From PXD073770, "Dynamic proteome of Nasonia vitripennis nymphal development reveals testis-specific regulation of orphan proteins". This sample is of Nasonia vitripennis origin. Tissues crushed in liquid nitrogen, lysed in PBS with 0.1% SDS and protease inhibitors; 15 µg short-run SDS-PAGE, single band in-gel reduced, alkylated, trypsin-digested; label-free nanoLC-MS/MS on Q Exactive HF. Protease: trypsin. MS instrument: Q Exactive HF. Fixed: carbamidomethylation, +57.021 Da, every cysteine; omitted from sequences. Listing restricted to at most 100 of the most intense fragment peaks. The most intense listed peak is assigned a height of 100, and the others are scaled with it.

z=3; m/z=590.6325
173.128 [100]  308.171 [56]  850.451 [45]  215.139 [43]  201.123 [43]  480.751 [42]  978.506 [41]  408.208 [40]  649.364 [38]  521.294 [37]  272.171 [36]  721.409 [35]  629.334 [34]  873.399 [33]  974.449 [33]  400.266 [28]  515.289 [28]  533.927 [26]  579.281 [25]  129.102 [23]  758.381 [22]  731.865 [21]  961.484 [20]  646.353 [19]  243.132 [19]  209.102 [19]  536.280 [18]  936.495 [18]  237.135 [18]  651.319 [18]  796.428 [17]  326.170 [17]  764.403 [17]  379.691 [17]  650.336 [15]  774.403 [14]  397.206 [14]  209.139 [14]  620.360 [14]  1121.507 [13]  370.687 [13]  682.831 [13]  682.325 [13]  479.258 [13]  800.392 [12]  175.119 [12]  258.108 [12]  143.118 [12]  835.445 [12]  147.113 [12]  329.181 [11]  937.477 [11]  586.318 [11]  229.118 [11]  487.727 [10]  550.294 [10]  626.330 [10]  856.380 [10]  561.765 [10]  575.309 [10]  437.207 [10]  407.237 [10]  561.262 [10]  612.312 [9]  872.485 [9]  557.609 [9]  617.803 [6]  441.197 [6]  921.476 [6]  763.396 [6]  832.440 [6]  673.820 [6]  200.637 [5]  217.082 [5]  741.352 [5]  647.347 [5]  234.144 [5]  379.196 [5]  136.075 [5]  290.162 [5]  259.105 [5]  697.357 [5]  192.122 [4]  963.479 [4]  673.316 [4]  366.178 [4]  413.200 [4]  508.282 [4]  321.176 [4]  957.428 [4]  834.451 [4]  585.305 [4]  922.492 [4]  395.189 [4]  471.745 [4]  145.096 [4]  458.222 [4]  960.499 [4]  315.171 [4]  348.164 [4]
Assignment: VAHVELFTDENDKPR - confident
Mods: none
Calculated mass: 1768.8744 Da
Precursor error: +0.7 ppm
Bonds covered: 14 of 14
Order not fixed by the main ion series: none
Fragment assignments: a2 = 143.118, y1 = 175.119, y3-NH3^2 = 192.122, y3^2 = 200.637, y2 = 272.171, b3-H2O = 290.162, b3 = 308.171, y5^2 = 315.171, internal-HVE-H2O = 348.164, internal-HVE = 366.178, y6-H2O^2 = 370.687, y6^2 = 379.691, y3 = 400.266, b4 = 407.237, y7^2 = 437.207, internal-HVEL = 479.258, y8^2 = 487.727, a5 = 508.282, y4 = 515.289, y13^3 = 533.927, b5 = 536.280, y14^3 = 557.609, y9^2 = 561.262, y9^2 isotope = 561.765, y5-NH3 = 612.312, y10^2 = 617.803, y5 = 629.334, b6 = 649.364, y11-H2O^2 = 673.316, y11-NH3^2 = 673.820, y11^2 = 682.325, y11^2 isotope = 682.831, y12^2 = 731.865, y6-NH3 = 741.352, y6 = 758.381, b7 = 796.428, y13^2 = 800.392, y7-NH3 = 856.380, y7 = 873.399, y8-NH3 = 957.428, y8 = 974.449, y9 = 1121.507
Further peaks fit a co-eluting peptide: SLQETVISSSK/2 at m/z 589.82, with y1 = 147.113, b2 = 201.123, y2 = 234.144, y3 = 321.176, b3 = 329.181, y4 = 408.208, b4 = 458.222, y5 = 521.294, y6 = 620.360, y7 = 721.409, y8 = 850.451, y9 = 978.506